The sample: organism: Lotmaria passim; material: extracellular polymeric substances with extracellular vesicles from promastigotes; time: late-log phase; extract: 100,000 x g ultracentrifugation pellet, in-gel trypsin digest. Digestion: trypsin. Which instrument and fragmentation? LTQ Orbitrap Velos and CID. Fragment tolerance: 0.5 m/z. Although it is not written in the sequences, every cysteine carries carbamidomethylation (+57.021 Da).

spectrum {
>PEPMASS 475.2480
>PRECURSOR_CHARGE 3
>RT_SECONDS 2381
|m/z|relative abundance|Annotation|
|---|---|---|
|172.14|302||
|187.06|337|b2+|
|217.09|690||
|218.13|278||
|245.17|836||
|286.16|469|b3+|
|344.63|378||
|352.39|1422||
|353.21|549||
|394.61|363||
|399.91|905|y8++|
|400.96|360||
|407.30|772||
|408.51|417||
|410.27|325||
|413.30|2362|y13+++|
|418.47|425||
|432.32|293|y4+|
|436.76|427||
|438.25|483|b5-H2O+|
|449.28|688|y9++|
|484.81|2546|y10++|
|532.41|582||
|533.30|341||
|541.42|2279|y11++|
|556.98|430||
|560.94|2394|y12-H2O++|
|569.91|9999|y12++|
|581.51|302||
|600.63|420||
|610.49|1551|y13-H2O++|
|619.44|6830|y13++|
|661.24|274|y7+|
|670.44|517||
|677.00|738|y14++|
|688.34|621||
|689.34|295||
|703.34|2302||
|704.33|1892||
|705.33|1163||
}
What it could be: {"ADVGIAVHGATDAAR": "firm"}
Mods: none
Error: +0.4 ppm
Explained intensity: 66%
Backbone bonds with an ion: 9 of 14
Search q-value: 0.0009
Residues whose order the peaks leave open: G9-T11, D12-R15